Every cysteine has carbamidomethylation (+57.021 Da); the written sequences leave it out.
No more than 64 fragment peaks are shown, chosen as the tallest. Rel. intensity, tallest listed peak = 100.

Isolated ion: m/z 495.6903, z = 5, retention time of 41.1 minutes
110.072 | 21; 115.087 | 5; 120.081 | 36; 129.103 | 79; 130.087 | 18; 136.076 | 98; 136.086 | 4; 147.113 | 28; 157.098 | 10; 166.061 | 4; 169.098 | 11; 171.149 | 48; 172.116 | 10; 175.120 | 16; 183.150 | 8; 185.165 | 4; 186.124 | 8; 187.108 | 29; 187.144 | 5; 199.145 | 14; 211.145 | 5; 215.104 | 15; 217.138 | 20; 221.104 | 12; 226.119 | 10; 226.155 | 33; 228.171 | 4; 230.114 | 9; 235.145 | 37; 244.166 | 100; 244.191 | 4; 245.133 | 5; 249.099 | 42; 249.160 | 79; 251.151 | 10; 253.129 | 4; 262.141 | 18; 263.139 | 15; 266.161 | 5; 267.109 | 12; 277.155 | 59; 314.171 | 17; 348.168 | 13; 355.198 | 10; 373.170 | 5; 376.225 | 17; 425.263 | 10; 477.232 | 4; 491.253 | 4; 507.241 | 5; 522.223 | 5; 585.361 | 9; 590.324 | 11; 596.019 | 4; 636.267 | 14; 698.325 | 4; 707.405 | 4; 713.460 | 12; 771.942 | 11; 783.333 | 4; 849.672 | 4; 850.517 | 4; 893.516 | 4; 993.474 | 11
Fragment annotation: y1 +K 147.113, y2 +P 244.166, y3^2 +E 187.108, y5 +VI 585.361, y6 +K 713.460, y7 +H 850.517, y16^2 893.516, y16^3 596.019, b2 +IY 277.155, b3 +V 376.225, b5 +VD 590.324, y1-H2O 129.103, y1-NH3 130.087, y2-H2O 226.155, y3-H2O 355.198, a2 249.160, VG internal 157.098, AP internal 169.098, VV-CO internal 171.149, VV internal 199.145, VD internal 215.104, KV internal 228.171, YV-CO internal 235.145, LH internal 251.151, YV internal 263.139, HK internal 266.161, VVD internal 314.171, YVVD internal 477.232, imm. H 110.072, imm. Y 136.076
Peptide: IYVVDVGSEPRAPKLHKVIEPK 0.90
Precursor mass error: +3.8 ppm; Matched intensity: 71%; Bond coverage: 10 of 21; Neutral mass: 2473.415 Da; Stretches of unproven order: I1-Y2, V4-D5, G7-L15, V18-I19

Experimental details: The sample was obtained from Homo sapiens. Digestion enzyme: trypsin. Fragmentation was carried out by HCD.